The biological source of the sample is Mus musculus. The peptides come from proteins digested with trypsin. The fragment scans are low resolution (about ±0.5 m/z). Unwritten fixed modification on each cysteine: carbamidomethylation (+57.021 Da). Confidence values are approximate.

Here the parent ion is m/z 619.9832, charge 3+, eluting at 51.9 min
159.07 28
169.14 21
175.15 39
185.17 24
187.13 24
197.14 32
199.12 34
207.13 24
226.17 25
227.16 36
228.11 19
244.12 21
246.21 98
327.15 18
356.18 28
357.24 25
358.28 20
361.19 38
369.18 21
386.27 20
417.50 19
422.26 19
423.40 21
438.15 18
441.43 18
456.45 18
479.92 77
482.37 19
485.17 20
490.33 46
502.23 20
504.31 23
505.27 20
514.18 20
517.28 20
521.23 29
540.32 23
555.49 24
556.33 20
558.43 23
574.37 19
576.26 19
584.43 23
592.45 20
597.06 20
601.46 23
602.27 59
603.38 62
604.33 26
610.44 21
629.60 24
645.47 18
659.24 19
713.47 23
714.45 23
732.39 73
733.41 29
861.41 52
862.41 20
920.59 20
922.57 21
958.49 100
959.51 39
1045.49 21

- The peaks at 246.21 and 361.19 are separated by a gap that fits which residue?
  The residue matching the gap of 114.98 is aspartate (D), residue mass 115.03.

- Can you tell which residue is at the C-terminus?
  Arginine (R)

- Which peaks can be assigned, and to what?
  159.07 (Imm-W), 175.15 (y1), 246.21 (y2), 361.19 (y3), 479.92 (y8(2+)), 490.33 (y4), 540.32 (b5), 603.38 (y5), 604.33 (y5 isotope), 610.44 (b6-NH3), 732.39 (y6), 733.41 (y6 isotope), 861.41 (y7), 862.41 (y7 isotope), 958.49 (y8), 959.51 (y8 isotope), 1045.49 (y9)

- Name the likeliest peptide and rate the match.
  LKQGISWSPEEIEDAR (99%)

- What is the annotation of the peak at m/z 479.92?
  The peak at m/z 479.92 comes from y8(2+), that is, the last 8 residues (PEEIEDAR), charge 2+.

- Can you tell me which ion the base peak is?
  m/z 958.49 is due to y8, that is, the last 8 residues (PEEIEDAR), charge 1+.

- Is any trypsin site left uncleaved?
  Missed after K2; count 1.

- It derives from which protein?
  Zinc fingers and homeoboxes protein 3 (Zhx3, Q8C0Q2), residues 353 to 368.